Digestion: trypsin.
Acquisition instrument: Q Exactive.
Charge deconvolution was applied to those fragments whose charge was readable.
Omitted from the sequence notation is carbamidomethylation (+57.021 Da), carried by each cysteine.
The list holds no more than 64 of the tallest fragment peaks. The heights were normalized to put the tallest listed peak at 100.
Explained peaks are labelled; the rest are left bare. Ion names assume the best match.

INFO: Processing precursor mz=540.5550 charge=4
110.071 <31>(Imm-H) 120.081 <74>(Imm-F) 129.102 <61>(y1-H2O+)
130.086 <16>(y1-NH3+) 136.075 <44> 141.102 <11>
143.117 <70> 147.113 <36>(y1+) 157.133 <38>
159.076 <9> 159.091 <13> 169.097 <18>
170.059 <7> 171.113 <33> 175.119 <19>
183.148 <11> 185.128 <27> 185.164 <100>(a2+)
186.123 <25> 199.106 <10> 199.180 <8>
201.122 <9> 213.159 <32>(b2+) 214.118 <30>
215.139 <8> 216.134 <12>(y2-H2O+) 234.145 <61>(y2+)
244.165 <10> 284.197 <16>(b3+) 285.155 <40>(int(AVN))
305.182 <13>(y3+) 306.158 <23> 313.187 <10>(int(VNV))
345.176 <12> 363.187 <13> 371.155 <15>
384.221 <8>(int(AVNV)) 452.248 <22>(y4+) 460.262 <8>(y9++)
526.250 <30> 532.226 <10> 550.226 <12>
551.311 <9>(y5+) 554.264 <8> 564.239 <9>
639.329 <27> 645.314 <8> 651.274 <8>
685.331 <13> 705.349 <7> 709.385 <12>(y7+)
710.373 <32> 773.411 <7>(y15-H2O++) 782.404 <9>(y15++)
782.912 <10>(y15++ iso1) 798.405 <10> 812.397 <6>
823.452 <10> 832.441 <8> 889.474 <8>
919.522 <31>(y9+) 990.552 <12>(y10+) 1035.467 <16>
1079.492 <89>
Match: VLAVNVLADHHAPLSAVFASK
Certainty: confident
PTMs: none
Molecular formula: C99H159N27O27
Monoisotopic mass: 2158.1899 Da
Mass error: +0.5 ppm
Intensity explained: 45%
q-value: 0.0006
Precursor neutral mass: 2158.191 Da
Order not fixed by the main ion series: V1-L2, V4-V6, L7-H11, P13-L14, S15-A16